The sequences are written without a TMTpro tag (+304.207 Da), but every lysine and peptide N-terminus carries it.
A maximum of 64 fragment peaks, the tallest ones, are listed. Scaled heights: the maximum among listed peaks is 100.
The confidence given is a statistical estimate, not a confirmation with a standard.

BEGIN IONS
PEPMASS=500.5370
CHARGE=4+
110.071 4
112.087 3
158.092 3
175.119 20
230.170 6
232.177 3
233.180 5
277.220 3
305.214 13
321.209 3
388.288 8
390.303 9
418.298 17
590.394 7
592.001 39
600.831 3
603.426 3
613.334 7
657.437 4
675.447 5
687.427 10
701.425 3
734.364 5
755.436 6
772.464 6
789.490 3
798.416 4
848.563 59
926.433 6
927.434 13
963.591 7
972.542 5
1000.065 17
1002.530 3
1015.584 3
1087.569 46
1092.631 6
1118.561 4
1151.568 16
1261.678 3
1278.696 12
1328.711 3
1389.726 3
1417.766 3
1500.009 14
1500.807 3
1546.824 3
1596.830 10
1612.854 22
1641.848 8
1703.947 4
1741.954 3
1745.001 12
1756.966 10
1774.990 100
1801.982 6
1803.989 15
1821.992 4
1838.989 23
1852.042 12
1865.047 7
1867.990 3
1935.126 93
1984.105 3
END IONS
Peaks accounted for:
| m/z | ion |
|---|---|
| 848.56 | y4 |
| 1087.57 | b7-CH4SO |
| 175.12 | y1 |
| 418.30 | b1 |
| 1000.07 | precursor++ |
| 1151.57 | b7 |
| 305.21 | intact tag |
| 1278.70 | y8 |
| 390.30 | a1 |
| 590.39 | y2-NH3 |
| 963.59 | y5 |
| 1092.63 | y6 |
| 772.46 | b4-CH4SO |
| 972.54 | b6-CH4SO |
| 657.44 | b3-CH4SO |
| 158.09 | y1-NH3 |
| 112.09 | imm(R-NH3) |
| 1417.77 | y9-NH3 |
| 1261.68 | y8-NH3 |
| 1328.71 | b9-CH4SO |
Assignment: LM[Oxidation]RDAEDLQKR
Conf.: 0.99
Alternatives: none
Mods: oxidation on M2
Molecular formula: C72[13C]14H149N21[15N]4O26S
Theoretical neutral mass: 1998.1177 Da
Precursor mass error: +0.6 ppm
Cleavages seen: 6 of 10
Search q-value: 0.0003

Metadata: Sample source (organism): Mus musculus. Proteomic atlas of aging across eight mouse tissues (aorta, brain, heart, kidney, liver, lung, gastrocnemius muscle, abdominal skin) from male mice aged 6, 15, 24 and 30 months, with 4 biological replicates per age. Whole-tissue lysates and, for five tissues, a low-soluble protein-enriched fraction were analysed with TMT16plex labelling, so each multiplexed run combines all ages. The enzyme used for digestion was trypsin. Instrument of acquisition: Orbitrap Fusion Lumos.